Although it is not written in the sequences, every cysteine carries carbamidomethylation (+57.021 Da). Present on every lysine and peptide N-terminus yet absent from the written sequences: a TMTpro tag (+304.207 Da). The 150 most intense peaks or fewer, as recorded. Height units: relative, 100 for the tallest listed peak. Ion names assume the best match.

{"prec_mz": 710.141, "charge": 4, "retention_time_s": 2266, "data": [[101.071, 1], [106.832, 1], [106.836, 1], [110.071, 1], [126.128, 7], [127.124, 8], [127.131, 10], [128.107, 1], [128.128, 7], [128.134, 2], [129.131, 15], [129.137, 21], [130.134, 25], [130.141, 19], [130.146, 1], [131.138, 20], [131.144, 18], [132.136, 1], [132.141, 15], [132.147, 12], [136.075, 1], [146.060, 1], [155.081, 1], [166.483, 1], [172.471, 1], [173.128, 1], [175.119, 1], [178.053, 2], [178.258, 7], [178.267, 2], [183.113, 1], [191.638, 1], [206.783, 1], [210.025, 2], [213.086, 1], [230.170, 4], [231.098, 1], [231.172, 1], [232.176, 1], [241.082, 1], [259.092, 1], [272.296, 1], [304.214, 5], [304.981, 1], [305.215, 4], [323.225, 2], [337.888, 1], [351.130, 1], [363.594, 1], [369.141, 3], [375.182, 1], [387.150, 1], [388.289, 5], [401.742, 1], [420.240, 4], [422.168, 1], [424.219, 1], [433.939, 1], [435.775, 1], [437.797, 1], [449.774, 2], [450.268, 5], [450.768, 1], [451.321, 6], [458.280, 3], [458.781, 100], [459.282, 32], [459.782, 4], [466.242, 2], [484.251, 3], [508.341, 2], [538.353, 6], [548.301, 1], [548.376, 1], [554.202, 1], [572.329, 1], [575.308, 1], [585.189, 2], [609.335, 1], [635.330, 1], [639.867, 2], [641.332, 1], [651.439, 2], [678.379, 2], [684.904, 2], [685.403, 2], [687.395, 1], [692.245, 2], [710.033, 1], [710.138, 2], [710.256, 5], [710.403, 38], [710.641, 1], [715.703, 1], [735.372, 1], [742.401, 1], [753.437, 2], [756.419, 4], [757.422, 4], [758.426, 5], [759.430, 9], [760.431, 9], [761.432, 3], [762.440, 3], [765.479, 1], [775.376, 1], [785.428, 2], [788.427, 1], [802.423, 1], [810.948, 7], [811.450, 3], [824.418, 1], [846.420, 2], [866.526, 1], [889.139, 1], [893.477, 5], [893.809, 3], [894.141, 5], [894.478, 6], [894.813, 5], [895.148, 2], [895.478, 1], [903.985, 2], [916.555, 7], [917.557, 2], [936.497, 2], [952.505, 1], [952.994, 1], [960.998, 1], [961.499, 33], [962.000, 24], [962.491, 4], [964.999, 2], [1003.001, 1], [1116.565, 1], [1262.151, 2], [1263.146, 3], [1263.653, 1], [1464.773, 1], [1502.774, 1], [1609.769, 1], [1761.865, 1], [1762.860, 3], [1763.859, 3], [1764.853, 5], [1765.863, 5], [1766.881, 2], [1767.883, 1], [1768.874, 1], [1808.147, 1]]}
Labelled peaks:
451.321 → y(1) +K
304.214 → y(2)++ +R
916.555 → y(5) +PPD
458.781 → y(5)++
609.335 → y(7)++ +WD
735.372 → y(9)++ +HD
420.240 → b(1) +D
548.301 → b(2) +Q
635.330 → b(3) +S
936.497 → b(6) +STL
684.904 → b(7)++ +K
753.437 → b(8)++ +H
810.948 → b(9)++ +D
903.985 → b(10)++ +W
961.499 → b(11)++ +D
641.332 → b(11)+++
401.742 → y(4)-NH3++
449.774 → y(5)-H2O++
450.268 → y(5)-NH3++
952.994 → b(11)-NH3++
710.138 → prec++++
213.086 → int DP
466.242 → int PPDR
554.202 → int HDWD
101.071 → imm(Q)
110.071 → imm(H)
305.215 → intact tag
126.128 → reporter
127.124 → reporter
127.131 → reporter
128.128 → reporter
128.134 → reporter
129.131 → reporter
129.137 → reporter
130.134 → reporter
130.141 → reporter
130.146 → reporter
131.138 → reporter
131.144 → reporter
132.136 → reporter
132.141 → reporter
132.147 → reporter
450.768 → y(5)-NH3++ 13C
459.282 → y(5)++ 13C
459.782 → y(5)++ 13C2
685.403 → b(7)++ 13C
811.450 → b(9)++ 13C
917.557 → y(5) 13C
962.000 → b(11)++ 13C
Putative peptide: DQSSTLKHDWDPPDRK
Posterior probability: 99%
Formula: C106[13C]21H200N28[15N]6O38 | Theoretical neutral mass: 2836.5289 Da | Species: Mus musculus | Order taken from the database: S4-L6, P12-D14

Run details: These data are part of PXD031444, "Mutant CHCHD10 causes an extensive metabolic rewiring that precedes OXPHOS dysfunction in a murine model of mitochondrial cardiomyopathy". Species: Mus musculus. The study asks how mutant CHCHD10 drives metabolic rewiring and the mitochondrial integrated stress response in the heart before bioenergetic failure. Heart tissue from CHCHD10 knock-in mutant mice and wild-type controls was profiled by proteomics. Sample details: material: heart. Cleavage enzyme: trypsin. Instrument: Orbitrap Fusion Lumos (fragmentation by HCD).